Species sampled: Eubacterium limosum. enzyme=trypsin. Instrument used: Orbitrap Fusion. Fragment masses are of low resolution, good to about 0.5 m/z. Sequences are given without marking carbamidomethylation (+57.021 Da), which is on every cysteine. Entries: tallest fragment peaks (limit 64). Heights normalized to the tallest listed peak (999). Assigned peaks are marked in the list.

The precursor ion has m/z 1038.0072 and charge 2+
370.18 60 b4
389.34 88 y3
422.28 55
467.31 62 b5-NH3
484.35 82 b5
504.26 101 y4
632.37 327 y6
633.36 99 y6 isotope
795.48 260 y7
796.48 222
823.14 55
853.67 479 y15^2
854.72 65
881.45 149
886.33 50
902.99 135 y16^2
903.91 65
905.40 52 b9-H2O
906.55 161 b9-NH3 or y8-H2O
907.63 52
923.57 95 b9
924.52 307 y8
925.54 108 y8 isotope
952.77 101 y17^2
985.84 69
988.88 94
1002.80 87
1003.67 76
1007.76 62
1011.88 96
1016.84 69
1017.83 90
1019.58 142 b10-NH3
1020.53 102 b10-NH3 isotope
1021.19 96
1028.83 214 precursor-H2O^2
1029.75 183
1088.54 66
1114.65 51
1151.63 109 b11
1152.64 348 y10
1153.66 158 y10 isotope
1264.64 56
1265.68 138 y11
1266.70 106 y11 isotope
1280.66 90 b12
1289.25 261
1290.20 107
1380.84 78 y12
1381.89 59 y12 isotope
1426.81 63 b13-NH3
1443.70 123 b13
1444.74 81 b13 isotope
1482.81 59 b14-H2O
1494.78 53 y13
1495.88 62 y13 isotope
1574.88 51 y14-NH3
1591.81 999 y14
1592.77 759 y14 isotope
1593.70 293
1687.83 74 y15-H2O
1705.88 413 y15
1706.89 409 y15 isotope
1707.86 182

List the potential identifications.
GNVVNPNDIIDEYGADTLR (prob. 0.99)

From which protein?
Leucine--tRNA ligase (leuS, A0ABT5UUW2), residues 587 to 605.

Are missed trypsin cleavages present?
No, none.